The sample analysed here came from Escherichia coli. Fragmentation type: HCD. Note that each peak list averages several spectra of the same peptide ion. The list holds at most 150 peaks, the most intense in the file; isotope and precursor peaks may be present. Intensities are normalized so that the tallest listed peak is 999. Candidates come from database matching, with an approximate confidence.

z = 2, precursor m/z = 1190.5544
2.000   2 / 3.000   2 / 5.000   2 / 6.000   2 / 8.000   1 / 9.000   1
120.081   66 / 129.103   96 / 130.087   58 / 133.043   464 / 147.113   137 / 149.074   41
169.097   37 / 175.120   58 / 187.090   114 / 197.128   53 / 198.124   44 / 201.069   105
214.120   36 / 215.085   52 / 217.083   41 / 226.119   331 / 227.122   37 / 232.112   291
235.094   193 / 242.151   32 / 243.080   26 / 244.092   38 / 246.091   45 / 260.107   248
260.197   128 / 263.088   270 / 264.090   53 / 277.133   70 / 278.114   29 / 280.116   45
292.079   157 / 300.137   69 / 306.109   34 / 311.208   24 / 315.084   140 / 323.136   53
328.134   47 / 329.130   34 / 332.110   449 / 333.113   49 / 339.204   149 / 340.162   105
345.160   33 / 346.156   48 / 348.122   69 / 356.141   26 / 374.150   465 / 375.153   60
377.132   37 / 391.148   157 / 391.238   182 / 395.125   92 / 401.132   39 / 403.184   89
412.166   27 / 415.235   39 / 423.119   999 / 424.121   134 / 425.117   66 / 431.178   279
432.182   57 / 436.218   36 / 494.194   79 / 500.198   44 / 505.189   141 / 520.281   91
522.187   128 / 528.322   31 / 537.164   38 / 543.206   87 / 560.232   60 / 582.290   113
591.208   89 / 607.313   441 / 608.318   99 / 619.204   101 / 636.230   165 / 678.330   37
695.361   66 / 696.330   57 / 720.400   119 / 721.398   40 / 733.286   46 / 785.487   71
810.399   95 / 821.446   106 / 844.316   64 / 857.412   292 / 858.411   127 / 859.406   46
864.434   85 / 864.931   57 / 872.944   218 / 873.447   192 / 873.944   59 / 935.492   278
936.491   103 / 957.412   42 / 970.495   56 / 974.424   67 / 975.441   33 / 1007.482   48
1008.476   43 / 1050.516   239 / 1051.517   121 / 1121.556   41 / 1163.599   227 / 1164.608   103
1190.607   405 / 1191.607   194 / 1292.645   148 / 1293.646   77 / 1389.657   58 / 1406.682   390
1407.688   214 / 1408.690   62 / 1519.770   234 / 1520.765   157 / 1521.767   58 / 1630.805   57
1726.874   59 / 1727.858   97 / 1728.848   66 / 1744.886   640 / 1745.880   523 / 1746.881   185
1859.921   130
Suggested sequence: MMC(cam)VNPQLNELDNTISEMLK (0.99)
Calculated mass: 2379.0943 Da
Matched peaks:
423.119  b3
1744.886  y15
1745.880  y15 iso1
374.150  internal C(cam)VN
133.043  imm C(cam)
607.313  y5
1406.682  y12
226.119  internal PQ
232.112  internal C(cam)V-28
935.492  y8
263.088  b2
260.107  internal C(cam)V
1050.516  y9
1519.770  y13
1163.599  y10
872.944  y15(2+)
1407.688  y12 iso1
235.094  a2
873.447  y15(2+) iso1
1746.881  y15 iso2
391.238  y3
636.230  b5
1520.765  y13 iso1
391.148  internal MC(cam)V
292.079  internal MC(cam)
339.204  internal PQL
1292.645  y11
505.189  internal MC(cam)VN
147.113  y1
424.121  b3 iso1
260.197  y2
522.187  b4
1051.517  y9 iso1
720.400  y6
582.290  internal PQLNE
821.446  y7
340.162  internal NPQ
1164.608  y10 iso1
936.491  y8 iso1
619.204  b5-17
608.318  y5 iso1
1727.858  y15-17
129.103  y1-18
395.125  a3
520.281  y4
864.434  y15-17(2+)
494.194  a4
1293.646  y11 iso1
348.122  internal SEM
974.424  b8
1728.848  y15-17 iso1
425.117  b3 iso2
844.316  b7-17
1408.690  y12 iso2
375.153  internal C(cam)VN iso1
1726.874  y15-18
873.944  y15(2+) iso2
130.087  y1-17
1521.767  y13 iso2
1389.657  y12-17
1630.805  y14-17
864.931  y15-17(2+) iso1
970.495  y17-18(2+)
264.090  b2 iso1
733.286  b6
198.124  internal PQ-28
217.083  internal SE
721.398  y6 iso1
244.092  internal NE
227.122  internal PQ iso1
214.120  internal VN
975.441  b8 iso1
242.151  internal QL